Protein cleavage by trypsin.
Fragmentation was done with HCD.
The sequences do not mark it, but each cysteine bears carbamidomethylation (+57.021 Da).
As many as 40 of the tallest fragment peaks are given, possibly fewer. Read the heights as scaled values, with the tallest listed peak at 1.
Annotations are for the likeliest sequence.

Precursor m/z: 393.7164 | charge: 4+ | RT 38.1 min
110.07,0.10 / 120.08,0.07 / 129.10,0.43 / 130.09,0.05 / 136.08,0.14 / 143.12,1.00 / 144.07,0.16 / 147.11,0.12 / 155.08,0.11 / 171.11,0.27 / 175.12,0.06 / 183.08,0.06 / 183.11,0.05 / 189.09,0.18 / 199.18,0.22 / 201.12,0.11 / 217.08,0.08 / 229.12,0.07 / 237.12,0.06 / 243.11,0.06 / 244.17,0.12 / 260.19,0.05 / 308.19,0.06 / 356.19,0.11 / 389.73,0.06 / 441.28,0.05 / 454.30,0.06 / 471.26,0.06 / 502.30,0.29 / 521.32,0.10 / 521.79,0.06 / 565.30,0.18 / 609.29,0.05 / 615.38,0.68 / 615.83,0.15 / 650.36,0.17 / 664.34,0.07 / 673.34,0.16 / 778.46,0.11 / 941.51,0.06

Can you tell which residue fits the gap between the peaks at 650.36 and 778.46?
The residue matching the gap of 128.10 is lysine (K), residue mass 128.09.

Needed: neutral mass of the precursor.
First m/z − 1.00728, then × 4: 1570.836 Da.

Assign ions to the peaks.
147.11 → y1+ +K
521.32 → y4+ +AFR
650.36 → y5+ +E
778.46 → y6+ +K
389.73 → y6++
941.51 → y7+ +Y
471.26 → y7++
521.79 → y8++ +T
565.30 → y9++ +S
615.83 → y10++ +T
673.34 → y11++ +D
129.10 → y1-H2O+
130.09 → y1-NH3+
664.34 → y11-H2O++
199.18 → a2+
120.08 → imm. F
136.08 → imm. Y

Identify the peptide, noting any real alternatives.
1. LLDTSTYKEAFRK (99%)

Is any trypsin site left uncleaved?
2 missed: after K8 and R12.

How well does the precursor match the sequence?
The computed m/z is 393.7162; the error is therefore +0.6 ppm.

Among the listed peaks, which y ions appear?
y1, y4, y5, y6, y7, y8, y9, y10 and y11.